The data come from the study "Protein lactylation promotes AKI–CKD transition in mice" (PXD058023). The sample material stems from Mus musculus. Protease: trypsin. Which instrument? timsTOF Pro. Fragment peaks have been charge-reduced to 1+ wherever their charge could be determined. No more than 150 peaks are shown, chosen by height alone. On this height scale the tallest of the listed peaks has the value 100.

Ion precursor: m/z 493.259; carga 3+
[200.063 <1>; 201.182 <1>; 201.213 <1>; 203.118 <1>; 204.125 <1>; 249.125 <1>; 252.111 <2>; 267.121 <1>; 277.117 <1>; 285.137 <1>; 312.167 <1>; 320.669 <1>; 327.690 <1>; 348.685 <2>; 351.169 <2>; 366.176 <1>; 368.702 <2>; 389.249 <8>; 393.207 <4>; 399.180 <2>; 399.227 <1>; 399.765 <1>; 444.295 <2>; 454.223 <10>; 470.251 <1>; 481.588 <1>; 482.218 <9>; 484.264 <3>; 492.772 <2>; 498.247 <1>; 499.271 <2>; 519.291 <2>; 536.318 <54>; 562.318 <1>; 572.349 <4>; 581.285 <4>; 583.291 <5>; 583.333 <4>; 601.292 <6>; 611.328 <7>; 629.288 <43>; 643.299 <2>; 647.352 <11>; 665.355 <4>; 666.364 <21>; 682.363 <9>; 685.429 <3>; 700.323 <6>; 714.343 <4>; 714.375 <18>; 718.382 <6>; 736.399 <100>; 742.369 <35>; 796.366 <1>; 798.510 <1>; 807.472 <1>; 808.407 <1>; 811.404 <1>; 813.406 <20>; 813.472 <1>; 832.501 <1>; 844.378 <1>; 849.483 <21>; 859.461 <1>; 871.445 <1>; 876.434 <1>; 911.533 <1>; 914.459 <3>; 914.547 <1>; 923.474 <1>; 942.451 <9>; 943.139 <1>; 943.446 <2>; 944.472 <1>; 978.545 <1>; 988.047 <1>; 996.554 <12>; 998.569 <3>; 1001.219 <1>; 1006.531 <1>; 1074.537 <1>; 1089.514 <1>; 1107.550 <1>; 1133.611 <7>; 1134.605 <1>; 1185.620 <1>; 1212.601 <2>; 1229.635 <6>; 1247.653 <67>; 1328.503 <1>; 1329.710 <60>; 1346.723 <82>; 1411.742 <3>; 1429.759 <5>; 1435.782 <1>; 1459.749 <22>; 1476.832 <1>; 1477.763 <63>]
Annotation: 389.249 = y2 +K[+86.0368]R; 536.318 = y3 +F; 736.399 = y5 +AE; 368.702 = y5^2; 849.483 = y6 +I; 996.554 = y7 +F; 1133.611 = y8 +H; 1247.653 = y9 +N; 1346.723 = y10 +V; 482.218 = b4; 629.288 = b5 +F; 742.369 = b6 +I; 813.406 = b7 +A; 942.451 = b8 +E; 1089.514 = b9 +F; 519.291 = y3-17; 647.352 = y4-18; 718.382 = y5-18; 978.545 = y7-18; 1229.635 = y9-18; 454.223 = a4; 601.292 = a5; 714.375 = a6; 914.459 = a8; 1477.763 = precursor; 249.125 = int EF-28; 252.111 = int NH; 277.117 = int EF; 285.137 = int HF; 399.180 = int NHF; 498.247 = int VNHF; 1134.605 = y8 13C
Matches:
1) MVNHFIAEFK[+86.0368]R (confidence 0.90)
Mods: hydroxyisobutyrylation on K10 | Bond coverage: 9 of 10 | Source protein: Heat shock cognate 71 kDa protein (Hspa8, P63017) | Position in protein: 237-247 | Taxon: Mus musculus | Neutral mass: 1476.755 Da | Residues the ladder does not order: K10-R11